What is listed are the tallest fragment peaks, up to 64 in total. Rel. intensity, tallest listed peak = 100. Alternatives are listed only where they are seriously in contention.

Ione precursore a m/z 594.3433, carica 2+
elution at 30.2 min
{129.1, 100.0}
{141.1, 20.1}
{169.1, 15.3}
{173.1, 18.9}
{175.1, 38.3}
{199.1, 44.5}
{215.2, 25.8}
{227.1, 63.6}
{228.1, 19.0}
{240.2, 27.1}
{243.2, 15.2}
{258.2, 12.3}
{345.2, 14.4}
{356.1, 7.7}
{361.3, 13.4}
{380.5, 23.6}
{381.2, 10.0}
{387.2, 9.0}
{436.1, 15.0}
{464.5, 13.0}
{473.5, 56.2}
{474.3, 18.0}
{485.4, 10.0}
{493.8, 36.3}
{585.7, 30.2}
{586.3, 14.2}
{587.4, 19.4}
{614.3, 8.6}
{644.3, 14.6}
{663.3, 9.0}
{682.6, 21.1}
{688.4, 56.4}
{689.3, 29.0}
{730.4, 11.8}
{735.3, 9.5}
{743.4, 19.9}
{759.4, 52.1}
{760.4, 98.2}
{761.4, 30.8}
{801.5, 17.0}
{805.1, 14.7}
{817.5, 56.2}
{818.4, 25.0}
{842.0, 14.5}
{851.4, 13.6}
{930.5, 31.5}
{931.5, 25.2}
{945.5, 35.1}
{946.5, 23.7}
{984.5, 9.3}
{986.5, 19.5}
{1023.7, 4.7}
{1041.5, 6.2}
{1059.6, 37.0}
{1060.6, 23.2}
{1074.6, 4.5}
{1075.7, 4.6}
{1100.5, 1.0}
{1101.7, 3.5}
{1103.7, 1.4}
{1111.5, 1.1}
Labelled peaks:
- y1, 175.1
- a2, 215.2
- b2, 243.2
- y2, 361.3
- y7^2+, 473.5
- precursor-H2O^2+, 585.7
- y4, 587.4
- y5, 688.4
- y5 isotope, 689.3
- y6, 817.5
- y6 isotope, 818.4
- y7, 945.5
- y7 isotope, 946.5
- y8, 1074.6
Putative peptide: LEKETIIWR
Estimated probability: 99%
Also possible: none close
Mods: none
Elemental formula: C55H90N14O15
Calculated mass: 1186.6710 Da
Protein match: Gamma-taxilin (TXLNG, Q9NUQ3)
Residues: 392-400
Species: Homo sapiens
Precursor neutral mass: 1186.672 Da

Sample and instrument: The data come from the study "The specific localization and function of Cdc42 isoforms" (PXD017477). The origin of the sample is Homo sapiens. Sample details: strain: HEK; material: cell lysate; extract: GFP-Trap immunoprecipitation, on-bead trypsin/LysC digest; time: 2 days after transfection. The proteins were cleaved with trypsin. The instrument in this experiment was Orbitrap Fusion; ions were fragmented by HCD. MS2 resolution: low (0.5 m/z tolerance).